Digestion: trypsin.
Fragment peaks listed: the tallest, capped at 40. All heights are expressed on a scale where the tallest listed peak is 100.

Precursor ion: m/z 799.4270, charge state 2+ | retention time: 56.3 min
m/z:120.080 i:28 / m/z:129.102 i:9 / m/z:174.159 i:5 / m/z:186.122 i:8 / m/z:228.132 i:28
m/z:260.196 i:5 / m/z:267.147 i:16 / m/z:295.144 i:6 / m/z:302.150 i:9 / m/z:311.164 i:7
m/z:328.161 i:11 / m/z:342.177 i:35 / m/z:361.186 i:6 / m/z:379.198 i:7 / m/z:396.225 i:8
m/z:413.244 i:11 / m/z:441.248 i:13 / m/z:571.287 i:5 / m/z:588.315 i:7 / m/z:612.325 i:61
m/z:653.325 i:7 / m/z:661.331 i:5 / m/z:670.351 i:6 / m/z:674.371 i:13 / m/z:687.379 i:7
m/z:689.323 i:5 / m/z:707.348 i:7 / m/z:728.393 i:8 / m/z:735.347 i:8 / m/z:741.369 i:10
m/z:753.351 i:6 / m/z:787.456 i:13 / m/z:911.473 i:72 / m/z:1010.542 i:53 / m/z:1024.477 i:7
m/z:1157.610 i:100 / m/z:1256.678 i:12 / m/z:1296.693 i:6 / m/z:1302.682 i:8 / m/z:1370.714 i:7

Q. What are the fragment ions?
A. 120.080 -> Imm-F, 228.132 -> b2, 302.150 -> y2, 328.161 -> internal-NNV, 342.177 -> b3, 361.186 -> internal-NVF, 441.248 -> b4, 571.287 -> b5-NH3, 588.315 -> b5, 612.325 -> y5, 670.351 -> b6-NH3, 687.379 -> b6, 741.369 -> y6, 911.473 -> y8, 1010.542 -> y9, 1157.610 -> y10, 1256.678 -> y11, 1296.693 -> b12, 1370.714 -> y12

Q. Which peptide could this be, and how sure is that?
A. LNNVFVIGEPGRPW
How sure: 0.99